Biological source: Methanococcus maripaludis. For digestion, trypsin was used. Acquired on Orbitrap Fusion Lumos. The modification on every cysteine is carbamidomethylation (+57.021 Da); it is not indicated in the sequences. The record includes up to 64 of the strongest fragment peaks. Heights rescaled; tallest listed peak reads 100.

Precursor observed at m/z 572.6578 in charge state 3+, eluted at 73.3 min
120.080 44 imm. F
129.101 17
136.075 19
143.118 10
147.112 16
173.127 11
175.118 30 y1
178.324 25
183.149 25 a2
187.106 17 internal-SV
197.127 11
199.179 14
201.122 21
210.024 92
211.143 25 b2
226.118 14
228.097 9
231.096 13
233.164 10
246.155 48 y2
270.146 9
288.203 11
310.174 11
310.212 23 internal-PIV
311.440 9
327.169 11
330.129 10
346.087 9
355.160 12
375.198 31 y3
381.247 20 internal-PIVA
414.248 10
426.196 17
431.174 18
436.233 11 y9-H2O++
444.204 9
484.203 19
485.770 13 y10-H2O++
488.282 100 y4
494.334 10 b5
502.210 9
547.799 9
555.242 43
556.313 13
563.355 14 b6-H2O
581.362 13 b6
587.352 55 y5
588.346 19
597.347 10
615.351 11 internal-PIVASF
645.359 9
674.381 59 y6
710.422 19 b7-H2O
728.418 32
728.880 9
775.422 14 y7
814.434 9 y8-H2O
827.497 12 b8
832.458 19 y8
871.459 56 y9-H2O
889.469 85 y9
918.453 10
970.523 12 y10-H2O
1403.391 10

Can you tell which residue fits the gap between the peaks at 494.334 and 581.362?
Spacing 87.028 -> serine (S), residue mass 87.032.

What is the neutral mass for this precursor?
1714.952 Da. Working: subtract the proton mass 1.00728 from the m/z, then multiply by 3.

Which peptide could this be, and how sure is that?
{"IPIVASFVGGTSVLEAR": "98%"}